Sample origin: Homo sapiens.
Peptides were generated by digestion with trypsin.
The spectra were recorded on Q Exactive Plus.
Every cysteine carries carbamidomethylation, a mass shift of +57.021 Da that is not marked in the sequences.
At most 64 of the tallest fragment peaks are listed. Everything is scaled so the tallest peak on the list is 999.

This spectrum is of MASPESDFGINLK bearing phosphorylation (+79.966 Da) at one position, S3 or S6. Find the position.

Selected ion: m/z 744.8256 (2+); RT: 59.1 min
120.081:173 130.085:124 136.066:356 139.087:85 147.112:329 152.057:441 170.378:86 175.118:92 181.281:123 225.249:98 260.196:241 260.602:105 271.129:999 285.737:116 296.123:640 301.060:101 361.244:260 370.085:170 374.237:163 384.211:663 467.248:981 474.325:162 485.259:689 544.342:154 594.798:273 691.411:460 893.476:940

Modification site S3, peptide MAS[+79.9663]PESDFGINLK. For b3 at 370.085 and y8 at 893.476, S3 gives a match and placement on S6 gives none.

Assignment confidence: 99%
Annotated peaks: imm F 120.081, y1-NH3 130.085, y1 147.112, y2 260.196, b3 370.085, y3 374.237, y5 544.342, y11-H3PO4 2+ 594.798, y6 691.411, y8 893.476